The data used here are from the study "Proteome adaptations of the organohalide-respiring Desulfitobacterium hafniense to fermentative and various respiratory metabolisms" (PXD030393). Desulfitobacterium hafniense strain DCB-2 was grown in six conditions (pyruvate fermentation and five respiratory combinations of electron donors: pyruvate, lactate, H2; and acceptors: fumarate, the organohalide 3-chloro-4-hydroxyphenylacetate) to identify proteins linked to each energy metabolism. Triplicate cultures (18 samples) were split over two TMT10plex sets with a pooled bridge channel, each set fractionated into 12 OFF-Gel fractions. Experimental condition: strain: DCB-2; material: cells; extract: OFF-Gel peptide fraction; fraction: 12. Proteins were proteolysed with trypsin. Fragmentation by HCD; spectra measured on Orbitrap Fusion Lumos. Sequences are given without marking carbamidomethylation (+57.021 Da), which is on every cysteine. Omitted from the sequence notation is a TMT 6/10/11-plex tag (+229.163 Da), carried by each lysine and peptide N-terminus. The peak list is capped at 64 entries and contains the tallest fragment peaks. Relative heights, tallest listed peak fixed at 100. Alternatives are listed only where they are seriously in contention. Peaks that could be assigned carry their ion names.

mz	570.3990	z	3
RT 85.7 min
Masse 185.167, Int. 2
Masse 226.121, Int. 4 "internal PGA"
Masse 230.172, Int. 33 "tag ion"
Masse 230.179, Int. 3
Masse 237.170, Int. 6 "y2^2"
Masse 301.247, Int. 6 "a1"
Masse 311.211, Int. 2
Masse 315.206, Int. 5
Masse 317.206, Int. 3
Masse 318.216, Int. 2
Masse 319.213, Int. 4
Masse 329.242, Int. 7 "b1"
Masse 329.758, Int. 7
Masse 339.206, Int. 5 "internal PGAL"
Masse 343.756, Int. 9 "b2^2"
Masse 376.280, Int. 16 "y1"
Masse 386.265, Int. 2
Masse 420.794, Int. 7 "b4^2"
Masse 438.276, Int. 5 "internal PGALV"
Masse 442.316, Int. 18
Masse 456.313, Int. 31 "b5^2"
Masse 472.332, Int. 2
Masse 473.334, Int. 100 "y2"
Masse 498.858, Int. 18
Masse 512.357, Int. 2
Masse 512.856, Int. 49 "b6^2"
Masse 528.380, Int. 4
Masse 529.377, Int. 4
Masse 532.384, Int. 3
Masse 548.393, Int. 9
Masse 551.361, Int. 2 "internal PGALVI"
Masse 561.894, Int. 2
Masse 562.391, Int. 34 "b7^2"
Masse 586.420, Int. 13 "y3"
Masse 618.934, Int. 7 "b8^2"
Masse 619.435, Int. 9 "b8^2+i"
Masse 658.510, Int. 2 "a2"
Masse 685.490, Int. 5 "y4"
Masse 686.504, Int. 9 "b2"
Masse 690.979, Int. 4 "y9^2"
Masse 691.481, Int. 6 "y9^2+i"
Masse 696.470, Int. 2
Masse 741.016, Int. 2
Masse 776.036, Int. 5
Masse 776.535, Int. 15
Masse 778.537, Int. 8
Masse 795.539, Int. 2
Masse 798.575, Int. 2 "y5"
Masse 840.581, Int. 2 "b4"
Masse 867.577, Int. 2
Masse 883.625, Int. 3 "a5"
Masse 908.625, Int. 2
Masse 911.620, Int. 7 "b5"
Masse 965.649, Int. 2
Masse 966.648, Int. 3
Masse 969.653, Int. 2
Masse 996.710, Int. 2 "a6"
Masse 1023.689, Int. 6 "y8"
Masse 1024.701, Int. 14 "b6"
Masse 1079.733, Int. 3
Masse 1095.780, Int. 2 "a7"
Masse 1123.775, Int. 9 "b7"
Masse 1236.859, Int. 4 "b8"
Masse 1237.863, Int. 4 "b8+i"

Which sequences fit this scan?
VKPGALVIPK
Est. probability: 0.99